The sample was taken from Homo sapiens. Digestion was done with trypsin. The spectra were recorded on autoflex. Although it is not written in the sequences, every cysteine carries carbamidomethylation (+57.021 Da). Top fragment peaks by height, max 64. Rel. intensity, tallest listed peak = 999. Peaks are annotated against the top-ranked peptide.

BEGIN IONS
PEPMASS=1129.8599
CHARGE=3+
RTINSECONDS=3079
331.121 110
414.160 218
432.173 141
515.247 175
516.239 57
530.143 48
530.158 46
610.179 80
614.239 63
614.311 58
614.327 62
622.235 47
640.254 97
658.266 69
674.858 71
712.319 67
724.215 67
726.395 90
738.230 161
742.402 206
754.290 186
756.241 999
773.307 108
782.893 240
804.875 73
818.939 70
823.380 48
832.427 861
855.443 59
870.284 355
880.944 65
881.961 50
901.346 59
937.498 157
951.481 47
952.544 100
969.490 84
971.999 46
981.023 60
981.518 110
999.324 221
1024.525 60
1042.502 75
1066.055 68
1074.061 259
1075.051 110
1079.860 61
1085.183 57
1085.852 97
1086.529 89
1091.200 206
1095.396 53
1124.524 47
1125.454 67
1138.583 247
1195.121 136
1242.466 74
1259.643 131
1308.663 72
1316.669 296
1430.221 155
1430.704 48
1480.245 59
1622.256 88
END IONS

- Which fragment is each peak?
  - 530.143: y4
- 756.241: y6 +PE
- 870.284: y7 +N
- 999.324: y8 +E
- 515.247: b5
- 614.311: b6 +V
- 742.402: b7 +K
- 952.544: b9 +PL
- 674.858: b13++
- 782.893: b15++ +TD
- 832.427: b16++ +V
- 880.944: b17++ +P
- 937.498: b18++ +L
- 981.023: b19++ +S
- 1024.525: b20++ +S
- 1074.061: b21++ +V
- 1138.583: b22++ +E
- 1195.121: b23++ +I
- 1259.643: b24++ +E
- 1316.669: b25++ +N
- 1480.245: b28++ +PET
- 331.121: y3-H3PO4
- 432.173: y4-H3PO4
- 658.266: y6-H3PO4
- 738.230: y6-H2O
- 901.346: y8-H3PO4
- 1095.396: y9-NH3
- 971.999: b19-H2O++
- 981.518: b19++ isotope

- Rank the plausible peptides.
  KSPSDVKPLPSPDTDVPLSSVEIENPETS(ph)DQ (prob. 95%)

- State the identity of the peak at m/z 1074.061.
  The signal at m/z 1074.061 corresponds to b21++, namely the first 21 residues (KSPSDVKPLPSPDTDVPLSSV), charge 2+.